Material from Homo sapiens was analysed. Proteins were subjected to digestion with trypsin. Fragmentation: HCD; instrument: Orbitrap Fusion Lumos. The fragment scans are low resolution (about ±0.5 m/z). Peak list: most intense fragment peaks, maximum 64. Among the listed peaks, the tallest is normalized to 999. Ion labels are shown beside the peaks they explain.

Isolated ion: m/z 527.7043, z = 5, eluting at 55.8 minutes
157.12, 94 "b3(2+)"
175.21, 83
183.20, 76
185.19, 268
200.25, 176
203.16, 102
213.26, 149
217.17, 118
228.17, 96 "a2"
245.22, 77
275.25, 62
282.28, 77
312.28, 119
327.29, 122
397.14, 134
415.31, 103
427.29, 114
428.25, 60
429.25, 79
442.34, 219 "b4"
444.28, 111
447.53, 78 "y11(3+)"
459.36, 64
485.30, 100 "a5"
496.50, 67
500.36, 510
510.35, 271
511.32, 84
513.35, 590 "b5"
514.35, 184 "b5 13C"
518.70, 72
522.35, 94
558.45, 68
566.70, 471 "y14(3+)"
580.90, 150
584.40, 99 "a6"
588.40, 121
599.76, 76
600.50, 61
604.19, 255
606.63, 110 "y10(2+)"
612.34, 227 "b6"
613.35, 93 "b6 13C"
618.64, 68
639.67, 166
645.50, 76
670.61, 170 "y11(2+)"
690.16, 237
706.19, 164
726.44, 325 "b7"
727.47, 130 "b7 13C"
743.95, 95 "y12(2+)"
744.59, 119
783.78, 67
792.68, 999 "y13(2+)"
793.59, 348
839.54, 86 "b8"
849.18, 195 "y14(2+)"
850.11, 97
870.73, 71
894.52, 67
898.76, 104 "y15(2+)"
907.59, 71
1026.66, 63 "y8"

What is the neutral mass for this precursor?
Using (m/z − 1.00728) × 5, the mass is 2633.485 Da.

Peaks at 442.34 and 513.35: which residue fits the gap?
The gap comes to 71.01. The residue that fits is alanine (A), residue mass 71.04.

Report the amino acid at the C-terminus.
Lysine [K].

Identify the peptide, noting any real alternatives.
1. RVGEAVNLVIPFQGKPRPELTWK 0.99

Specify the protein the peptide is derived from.
Myosin-binding protein C, slow-type (MYBPC1, Q00872), residues 852 to 874.